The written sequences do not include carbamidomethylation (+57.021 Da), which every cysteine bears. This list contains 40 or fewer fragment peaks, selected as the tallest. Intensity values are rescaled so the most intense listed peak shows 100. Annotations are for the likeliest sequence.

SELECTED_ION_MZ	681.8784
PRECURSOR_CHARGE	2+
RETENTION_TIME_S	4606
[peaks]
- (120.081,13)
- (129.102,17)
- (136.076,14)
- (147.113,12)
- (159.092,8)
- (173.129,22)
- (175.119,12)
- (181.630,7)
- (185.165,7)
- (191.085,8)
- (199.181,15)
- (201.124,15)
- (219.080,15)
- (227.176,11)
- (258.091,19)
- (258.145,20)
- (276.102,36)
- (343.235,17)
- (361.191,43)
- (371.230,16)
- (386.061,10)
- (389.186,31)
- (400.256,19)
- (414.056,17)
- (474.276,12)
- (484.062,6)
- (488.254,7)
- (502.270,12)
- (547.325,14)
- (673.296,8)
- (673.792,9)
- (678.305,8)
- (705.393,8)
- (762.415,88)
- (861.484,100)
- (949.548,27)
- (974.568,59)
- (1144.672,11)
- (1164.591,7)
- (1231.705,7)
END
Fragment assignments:
147.11 y(1)
343.24 y(3)
400.26 y(4)
547.33 y(5)
705.39 y(7)
762.42 y(8)
861.48 y(9)
974.57 y(10)
1144.67 y(12)
1231.71 y(13)
219.08 b(2)
276.10 b(3)
389.19 b(4)
502.27 b(5)
129.10 y(1)-H2O
258.09 b(3)-H2O
191.09 a(2)
361.19 a(4)
474.28 a(5)
199.18 internal LI-CO
227.18 internal LI
258.15 internal SGL
371.23 internal SGLI
120.08 imm F
Suggested sequence: MSGLIVGSAFGPVK, 99%
Mass error: +3.3 ppm
Matched intensity: 77%
Cleavages seen: 11 of 13
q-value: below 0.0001
From protein: General transcription factor 3C polypeptide 4 (Gtf3c4, G3IFQ2)
Location: 324-337
Species: Cricetulus griseus
Precursor neutral mass: 1361.742 Da
Residues whose order the peaks leave open: S8-A9, P12-V13

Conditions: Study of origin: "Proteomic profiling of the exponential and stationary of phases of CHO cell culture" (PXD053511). Sample origin: Cricetulus griseus. Conditions of this sample: strain: CHO-K1GS (non-antibody producing); material: cell pellet; medium: CD FortiCHO with 4 mM L-glutamine; treatment: cycloheximide before harvest; dose: 100 µg/ml for 5 min; time: 96 h (exponential phase). The peptides come from proteins digested with trypsin. MS instrument: Orbitrap Eclipse | fragmentation: HCD.